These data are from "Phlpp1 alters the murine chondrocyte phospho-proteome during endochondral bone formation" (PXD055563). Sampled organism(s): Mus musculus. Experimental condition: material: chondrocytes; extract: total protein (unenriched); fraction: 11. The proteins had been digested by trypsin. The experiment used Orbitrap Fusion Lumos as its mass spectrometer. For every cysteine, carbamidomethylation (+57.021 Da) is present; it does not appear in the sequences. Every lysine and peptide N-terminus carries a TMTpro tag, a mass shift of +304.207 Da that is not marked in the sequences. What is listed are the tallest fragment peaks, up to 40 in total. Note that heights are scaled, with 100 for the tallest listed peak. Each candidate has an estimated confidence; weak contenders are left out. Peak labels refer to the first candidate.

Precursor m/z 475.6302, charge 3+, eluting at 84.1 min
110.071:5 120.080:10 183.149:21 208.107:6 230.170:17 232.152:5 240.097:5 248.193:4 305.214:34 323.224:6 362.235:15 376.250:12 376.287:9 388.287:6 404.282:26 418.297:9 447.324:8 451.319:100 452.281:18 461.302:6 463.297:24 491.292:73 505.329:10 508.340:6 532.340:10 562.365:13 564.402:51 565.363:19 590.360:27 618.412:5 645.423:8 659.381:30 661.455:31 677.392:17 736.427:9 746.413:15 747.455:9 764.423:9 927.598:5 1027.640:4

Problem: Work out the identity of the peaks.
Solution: 451.319: y1 | 491.292: b1 | 564.402: y2 | 305.214: tag ion | 661.455: y3 | 659.381: b3-H2O | 590.360: b2 | 463.297: a1 | 677.392: b3 | 746.413: b4-H2O | 562.365: a2 | 764.423: b4 | 736.427: a4

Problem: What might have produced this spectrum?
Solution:
1. WVSSPLK: confident